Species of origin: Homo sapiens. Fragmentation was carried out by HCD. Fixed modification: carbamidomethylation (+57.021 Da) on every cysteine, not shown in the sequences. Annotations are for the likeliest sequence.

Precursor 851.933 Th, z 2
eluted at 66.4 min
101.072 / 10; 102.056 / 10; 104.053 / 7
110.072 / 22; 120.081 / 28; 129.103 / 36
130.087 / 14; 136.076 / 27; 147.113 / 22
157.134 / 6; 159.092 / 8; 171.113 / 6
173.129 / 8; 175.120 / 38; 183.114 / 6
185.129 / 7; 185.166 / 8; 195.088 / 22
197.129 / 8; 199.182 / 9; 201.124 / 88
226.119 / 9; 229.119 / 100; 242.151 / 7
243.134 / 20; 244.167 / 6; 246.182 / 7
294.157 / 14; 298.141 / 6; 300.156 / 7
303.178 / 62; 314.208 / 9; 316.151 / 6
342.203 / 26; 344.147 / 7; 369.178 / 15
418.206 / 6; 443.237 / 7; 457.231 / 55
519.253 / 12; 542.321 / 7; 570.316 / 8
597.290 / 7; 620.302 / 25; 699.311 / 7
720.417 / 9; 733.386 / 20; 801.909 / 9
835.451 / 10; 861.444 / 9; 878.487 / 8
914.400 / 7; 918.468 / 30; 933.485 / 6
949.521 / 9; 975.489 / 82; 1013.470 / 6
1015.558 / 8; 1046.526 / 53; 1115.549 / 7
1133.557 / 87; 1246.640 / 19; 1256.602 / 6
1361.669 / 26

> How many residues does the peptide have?
Residues: 16.

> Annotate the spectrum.
imm Q: 101.072
y1: 175.120
a2: 201.124
b2: 229.119
int. QL: 242.151
int. DLS-H2O: 298.141
y2: 303.178
a3: 314.208
int. DLS: 316.151
b3: 342.203
y3: 418.206
b4: 457.231
y4: 519.253
a5: 542.321
b5: 570.316
y5: 620.302
y6: 733.386
y7: 861.444
y8: 918.468
y9: 975.489
y10: 1046.526
y11-H2O: 1115.549
y11: 1133.557
y12: 1246.640
y13: 1361.669

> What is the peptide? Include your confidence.
DIIDLSAGGQLTTDQR
ID confidence: confident

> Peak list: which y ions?
y1, y2, y3, y4, y5, y6, y7, y8, y9, y10, y11, y12 and y13.

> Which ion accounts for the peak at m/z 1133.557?
m/z 1133.557 is assigned as y11, that is, the last 11 residues (SAGGQLTTDQR), charge 1+.

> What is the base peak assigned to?
The annotation at m/z 229.119 is b2, which stands for the first 2 residues (DI), charge 1+.

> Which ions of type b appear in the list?
b2, b3, b4 and b5.